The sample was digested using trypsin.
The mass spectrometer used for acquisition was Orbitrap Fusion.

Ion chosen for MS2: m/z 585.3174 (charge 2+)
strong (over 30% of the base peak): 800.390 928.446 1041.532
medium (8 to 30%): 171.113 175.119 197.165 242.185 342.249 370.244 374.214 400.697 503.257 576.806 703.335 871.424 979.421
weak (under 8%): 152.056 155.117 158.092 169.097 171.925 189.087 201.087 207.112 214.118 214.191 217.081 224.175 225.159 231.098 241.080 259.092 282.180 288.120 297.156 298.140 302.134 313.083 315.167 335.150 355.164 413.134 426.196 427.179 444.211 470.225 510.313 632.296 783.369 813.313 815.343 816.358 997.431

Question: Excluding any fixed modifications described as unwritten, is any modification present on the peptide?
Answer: No, none to report.

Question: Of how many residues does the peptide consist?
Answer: Residues: 12.

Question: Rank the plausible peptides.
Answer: KLGAPAEEAGAR
How sure: 99%
Runners-up: none in contention

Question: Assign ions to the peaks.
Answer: 800.390 (y8), 928.446 (y10), 1041.532 (y11), 175.119 (y1), 374.214 (y4), 342.249 (a4), 370.244 (b4), 171.113 (LG internal), 871.424 (y9), 703.335 (y7), 503.257 (y5), 242.185 (b2), 576.806 (prec-NH3++), 400.697 (y8++), 224.175 (b2-H2O), 169.097 (AP internal), 297.156 (GAPA internal), 201.087 (AE internal), 632.296 (y6), 298.140 (PAE internal), 259.092 (EE internal), 225.159 (b2-NH3), 214.191 (a2), 427.179 (PAEE internal), 231.098 (EE-CO internal), 783.369 (y8-NH3), 282.180 (b3-NH3), 241.080 (EE-H2O internal), 158.092 (y1-NH3)

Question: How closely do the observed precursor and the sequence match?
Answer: The theoretical m/z is 585.3173, which gives an error of +0.2 ppm.

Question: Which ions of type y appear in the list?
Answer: y1, y4, y5, y6, y7, y8, y9, y10 and y11.

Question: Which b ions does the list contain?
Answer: b2 and b4.